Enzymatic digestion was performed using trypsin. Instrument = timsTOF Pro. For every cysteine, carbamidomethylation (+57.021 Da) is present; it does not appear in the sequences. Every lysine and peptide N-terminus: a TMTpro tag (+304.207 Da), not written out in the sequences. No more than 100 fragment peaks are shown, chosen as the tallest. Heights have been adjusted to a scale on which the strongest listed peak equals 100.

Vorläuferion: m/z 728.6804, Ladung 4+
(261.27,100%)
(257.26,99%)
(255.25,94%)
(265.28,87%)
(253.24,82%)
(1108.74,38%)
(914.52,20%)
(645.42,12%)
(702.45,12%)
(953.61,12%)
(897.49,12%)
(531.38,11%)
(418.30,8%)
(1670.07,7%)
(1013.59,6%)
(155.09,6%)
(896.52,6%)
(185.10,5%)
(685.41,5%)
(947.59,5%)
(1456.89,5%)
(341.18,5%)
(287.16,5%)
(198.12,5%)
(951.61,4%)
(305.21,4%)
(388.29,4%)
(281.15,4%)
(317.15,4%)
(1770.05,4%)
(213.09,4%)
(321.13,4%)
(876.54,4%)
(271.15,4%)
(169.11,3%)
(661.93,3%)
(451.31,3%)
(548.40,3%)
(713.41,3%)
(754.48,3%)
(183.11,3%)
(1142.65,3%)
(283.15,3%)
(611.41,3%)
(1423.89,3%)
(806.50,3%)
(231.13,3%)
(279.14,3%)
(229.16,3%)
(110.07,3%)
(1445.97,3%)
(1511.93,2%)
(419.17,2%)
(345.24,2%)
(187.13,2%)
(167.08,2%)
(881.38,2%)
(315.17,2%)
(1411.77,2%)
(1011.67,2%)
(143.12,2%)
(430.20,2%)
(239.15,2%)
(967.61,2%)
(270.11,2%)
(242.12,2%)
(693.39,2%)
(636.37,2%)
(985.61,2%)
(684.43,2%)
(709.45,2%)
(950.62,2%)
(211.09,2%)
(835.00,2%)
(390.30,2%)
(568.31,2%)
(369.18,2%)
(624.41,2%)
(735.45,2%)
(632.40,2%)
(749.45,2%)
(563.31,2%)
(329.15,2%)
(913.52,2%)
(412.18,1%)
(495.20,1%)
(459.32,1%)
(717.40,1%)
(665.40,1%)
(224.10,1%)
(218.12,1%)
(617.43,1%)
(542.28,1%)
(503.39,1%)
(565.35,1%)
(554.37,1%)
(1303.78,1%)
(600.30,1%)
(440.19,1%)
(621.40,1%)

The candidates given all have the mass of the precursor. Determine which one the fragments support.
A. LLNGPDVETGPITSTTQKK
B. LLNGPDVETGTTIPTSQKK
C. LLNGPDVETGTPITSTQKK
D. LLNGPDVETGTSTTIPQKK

Candidate D: LLNGPDVETGTSTTIPQKK.

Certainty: 0.99
Peak identities:
451.31 y1
1011.67 y3
1108.74 y4
611.41 y5²⁺
661.93 y6²⁺
1423.89 y7
806.50 y9²⁺
835.00 y10²⁺
1770.05 y11
418.30 b1
531.38 b2
645.42 b3
702.45 b4
914.52 b6
1013.59 b7
684.43 b4-H2O
685.41 b4-NH3
896.52 b6-H2O
897.49 b6-NH3
390.30 a1
503.39 a2
617.43 a3
369.18 int GPDV
305.21 cleaved tag